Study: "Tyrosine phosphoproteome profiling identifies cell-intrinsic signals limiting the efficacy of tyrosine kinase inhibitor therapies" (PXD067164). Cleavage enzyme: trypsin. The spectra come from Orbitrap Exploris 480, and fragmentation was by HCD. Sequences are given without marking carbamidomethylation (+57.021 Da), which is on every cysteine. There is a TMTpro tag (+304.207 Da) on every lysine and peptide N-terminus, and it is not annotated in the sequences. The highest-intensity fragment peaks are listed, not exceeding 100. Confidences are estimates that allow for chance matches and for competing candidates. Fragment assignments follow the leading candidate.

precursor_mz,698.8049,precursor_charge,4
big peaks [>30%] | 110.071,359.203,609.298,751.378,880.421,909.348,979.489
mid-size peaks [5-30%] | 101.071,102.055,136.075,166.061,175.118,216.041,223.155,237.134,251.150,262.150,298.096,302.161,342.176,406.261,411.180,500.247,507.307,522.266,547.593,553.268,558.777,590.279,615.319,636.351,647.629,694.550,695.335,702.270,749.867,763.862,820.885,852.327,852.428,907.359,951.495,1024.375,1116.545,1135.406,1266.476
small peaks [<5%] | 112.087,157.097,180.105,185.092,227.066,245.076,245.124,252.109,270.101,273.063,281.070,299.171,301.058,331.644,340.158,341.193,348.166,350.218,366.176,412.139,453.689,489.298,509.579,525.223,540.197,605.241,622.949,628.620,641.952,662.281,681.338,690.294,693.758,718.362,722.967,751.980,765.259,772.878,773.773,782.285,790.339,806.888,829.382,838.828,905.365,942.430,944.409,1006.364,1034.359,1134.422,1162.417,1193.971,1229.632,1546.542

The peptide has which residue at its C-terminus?
R, that is, arginine.

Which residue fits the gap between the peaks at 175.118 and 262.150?
Between the peaks lies a gap of 87.032, matching serine (S), for which the residue mass is 87.032.

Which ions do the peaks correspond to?
175.118 (y1 +R); 262.150 (y2 +S); 359.203 (y3 +P); 180.105 (y3 2+); 522.266 (y4 +Y); 609.298 (y5 +S); 852.327 (y6 +Y(ph)); 909.348 (y7 +G); 1024.375 (y8 +D); 1266.476 (y10 +NQ); 702.270 (y11 2+ +H); 782.285 (y12 2+ +C); 838.828 (y13 2+ +I); 907.359 (y14 2+ +H); 605.241 (y14 3+); 1193.971 (y19 2+); 406.261 (b1 +T); 507.307 (b2 +T); 636.351 (b3 +E); 751.378 (b4 +D); 880.421 (b5 +E); 979.489 (b6 +V); 1116.545 (b7 +H); 558.777 (b7 2+); 1229.632 (b8 +I); 615.319 (b8 2+); 695.335 (b9 2+ +C); 763.862 (b10 2+ +H); 509.579 (b10 3+); 820.885 (b11 2+ +N); 547.593 (b11 3+); 590.279 (b12 3+ +Q); 942.430 (b13 2+ +D); 628.620 (b13 3+); 647.629 (b14 3+ +G); 245.124 (y2-NH3); 341.193 (y3-H2O); 342.176 (y3-NH3); 1006.364 (y8-H2O); 1134.422 (y9-H2O); 1135.406 (y9-NH3); 693.758 (y11-NH3 2+); 1546.542 (y12-NH3); 773.773 (y12-NH3 2+); 489.298 (b2-H2O); 852.428 (a5); 951.495 (a6); 694.550 (precursor-NH3 4+); 157.097 (internal-PS-CO); 185.092 (internal-PS); 223.155 (internal-HI-CO); 227.066 (internal-ED-H2O); 237.134 (internal-VH); 245.076 (internal-ED); 251.150 (internal-HI); 252.109 (internal-HN); 270.101 (internal-CH-CO); 273.063 (internal-GY(ph)-CO); 298.096 (internal-CH); 301.058 (internal-GY(ph)); 348.166 (internal-EVH-H2O); 350.218 (internal-VHI); 366.176 (internal-EVH); 411.180 (internal-HIC); 412.139 (internal-CHN); 525.223 (internal-ICHN); 540.197 (internal-CHNQ); 101.071 (imm. Q); 102.055 (imm. E); 110.071 (imm. H); 112.087 (imm. R-NH3); 136.075 (imm. Y); 216.041 (imm. Y(ph))

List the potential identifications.
TTEDEVHICHNQDGY(ph)SYPSR - 0.99

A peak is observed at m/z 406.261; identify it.
That peak, m/z 406.261, is b1: the first residue (T), charge 1+.

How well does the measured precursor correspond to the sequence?
From the calculated m/z, 698.8040, an error of +1.3 ppm follows.

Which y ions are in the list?
y1, y2, y3, y4, y5, y6, y7, y8, y10, y11, y12, y13, y14 and y19.